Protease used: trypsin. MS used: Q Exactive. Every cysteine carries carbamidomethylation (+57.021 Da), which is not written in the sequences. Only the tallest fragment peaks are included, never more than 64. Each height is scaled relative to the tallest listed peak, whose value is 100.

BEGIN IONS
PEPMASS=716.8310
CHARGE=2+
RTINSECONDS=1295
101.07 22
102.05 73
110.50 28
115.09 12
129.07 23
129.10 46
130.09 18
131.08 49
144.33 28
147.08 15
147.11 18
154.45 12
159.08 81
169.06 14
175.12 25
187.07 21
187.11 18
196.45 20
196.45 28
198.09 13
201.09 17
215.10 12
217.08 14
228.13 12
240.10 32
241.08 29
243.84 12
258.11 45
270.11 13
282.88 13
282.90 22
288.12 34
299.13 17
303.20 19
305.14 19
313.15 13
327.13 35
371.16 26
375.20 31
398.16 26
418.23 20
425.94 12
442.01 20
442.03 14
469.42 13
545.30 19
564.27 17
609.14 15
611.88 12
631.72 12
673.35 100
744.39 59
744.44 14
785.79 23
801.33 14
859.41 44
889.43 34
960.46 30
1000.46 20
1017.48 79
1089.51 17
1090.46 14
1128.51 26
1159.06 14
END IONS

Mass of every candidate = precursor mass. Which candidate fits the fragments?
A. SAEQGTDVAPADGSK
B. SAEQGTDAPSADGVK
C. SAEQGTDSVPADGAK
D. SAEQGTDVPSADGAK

B, peptide SAEQGTDAPSADGVK. Count the b and y ions that match: 7 for A, 10 for B, 7 for C and 7 for D.

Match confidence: firm
Annotated peaks: 147.11 y1 +K, 303.20 y3 +GV, 418.23 y4 +D, 673.35 y7 +PSA, 744.39 y8 +A, 859.41 y9 +D, 960.46 y10 +T, 1017.48 y11 +G, 159.08 b2 +SA, 288.12 b3 +E, 129.10 y1-H2O, 130.09 y1-NH3, 1128.51 y12-NH3, 564.27 y12-H2O^2, 270.11 b3-H2O, 398.16 b4-H2O, 131.08 a2, 371.16 int DAPS, 101.07 imm Q, 102.05 imm E